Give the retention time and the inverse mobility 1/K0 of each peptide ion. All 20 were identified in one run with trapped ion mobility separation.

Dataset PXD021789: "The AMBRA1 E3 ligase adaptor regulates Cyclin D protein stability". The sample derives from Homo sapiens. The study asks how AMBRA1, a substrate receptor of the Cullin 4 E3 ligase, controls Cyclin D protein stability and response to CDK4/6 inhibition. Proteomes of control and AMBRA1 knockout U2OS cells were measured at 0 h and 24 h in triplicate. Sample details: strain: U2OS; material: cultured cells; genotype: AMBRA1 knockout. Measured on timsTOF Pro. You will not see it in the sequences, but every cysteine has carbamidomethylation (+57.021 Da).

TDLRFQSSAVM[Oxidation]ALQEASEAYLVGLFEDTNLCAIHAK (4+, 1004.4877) RT 42.9 min; 1/K0 = 1.171
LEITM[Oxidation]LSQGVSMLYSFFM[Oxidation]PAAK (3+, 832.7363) RT 42.6 min; 1/K0 = 1.068
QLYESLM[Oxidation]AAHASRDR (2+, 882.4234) RT 12.7 min; 1/K0 = 1.092
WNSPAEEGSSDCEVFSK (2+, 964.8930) RT 16.3 min; 1/K0 = 1.117
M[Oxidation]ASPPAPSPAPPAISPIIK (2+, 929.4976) RT 22.5 min; 1/K0 = 1.166
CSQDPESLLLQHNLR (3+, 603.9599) RT 20.4 min; 1/K0 = 0.905
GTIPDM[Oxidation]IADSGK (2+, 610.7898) RT 12.2 min; 1/K0 = 0.940
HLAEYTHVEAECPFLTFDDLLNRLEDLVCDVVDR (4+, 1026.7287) RT 47.0 min; 1/K0 = 1.021
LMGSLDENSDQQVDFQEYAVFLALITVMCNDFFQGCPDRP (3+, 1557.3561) RT 47.1 min; 1/K0 = 1.264
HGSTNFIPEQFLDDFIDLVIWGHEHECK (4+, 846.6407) RT 44.0 min; 1/K0 = 1.005
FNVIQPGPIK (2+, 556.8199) RT 18.8 min; 1/K0 = 0.886
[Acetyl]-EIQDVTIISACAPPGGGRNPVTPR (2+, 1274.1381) RT 21.1 min; 1/K0 = 1.266
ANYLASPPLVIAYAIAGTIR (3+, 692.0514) RT 42.5 min; 1/K0 = 0.980
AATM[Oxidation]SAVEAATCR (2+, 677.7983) RT 8.1 min; 1/K0 = 0.955
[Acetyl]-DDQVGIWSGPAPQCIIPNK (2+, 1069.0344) RT 25.9 min; 1/K0 = 1.233
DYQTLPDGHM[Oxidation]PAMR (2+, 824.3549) RT 12.5 min; 1/K0 = 1.043
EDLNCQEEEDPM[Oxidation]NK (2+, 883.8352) RT 6.7 min; 1/K0 = 1.062
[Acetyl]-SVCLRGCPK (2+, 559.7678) RT 10.9 min; 1/K0 = 0.893
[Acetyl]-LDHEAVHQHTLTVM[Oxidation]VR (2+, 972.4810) RT 22.5 min; 1/K0 = 1.198
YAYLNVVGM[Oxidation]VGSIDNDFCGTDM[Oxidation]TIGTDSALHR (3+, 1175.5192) RT 28.8 min; 1/K0 = 1.130